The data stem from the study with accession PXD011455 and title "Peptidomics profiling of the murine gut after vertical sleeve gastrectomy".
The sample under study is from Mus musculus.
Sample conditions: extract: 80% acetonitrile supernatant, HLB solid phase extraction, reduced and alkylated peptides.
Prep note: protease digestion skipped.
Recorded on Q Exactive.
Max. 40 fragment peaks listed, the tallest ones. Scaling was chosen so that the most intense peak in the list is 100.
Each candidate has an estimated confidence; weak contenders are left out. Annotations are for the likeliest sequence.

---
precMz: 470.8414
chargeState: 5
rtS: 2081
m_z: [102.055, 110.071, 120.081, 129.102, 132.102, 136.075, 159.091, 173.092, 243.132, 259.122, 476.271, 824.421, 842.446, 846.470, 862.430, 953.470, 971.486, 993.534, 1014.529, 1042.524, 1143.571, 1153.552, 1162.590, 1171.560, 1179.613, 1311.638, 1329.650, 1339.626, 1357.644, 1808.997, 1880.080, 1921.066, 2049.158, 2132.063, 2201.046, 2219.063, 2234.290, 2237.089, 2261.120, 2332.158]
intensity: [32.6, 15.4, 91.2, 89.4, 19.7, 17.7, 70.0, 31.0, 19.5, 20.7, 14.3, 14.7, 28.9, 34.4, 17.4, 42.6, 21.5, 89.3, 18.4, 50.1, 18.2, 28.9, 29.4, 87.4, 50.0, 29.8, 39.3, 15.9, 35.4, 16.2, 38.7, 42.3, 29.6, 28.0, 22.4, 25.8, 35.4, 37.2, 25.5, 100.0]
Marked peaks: 132.102 [y1 +L], 476.271 [y4 +SKE], 846.470 [y7 +NQK], 993.534 [y8 +F], 1179.613 [y9 +W], 842.446 [b7], 1042.524 [b9 +AE], 1171.560 [b10 +E], 1357.644 [b11 +W], 2219.063 [b18], 243.132 [y2-H2O], 1162.590 [y9-NH3], 2261.120 [y18-H2O], 1153.552 [b10-H2O], 1339.626 [b11-H2O], 173.092 [a2], 1014.529 [a9], 1143.571 [a10], 1329.650 [a11], 102.055 [E immonium], 120.081 [F immonium], 159.091 [W immonium]
Candidates:
1. AEKNRKDAEEWFNQKSKEL, probability 0.90
Modified residues: none
Chemical formula: C102H160N30O34
Theoretical neutral mass: 2349.1713 Da
Share of listed intensity explained: 58%
Bonds covered: 7 of 18
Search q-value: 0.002
Source protein: Keratin, type I cytoskeletal 10 (Krt10, P02535)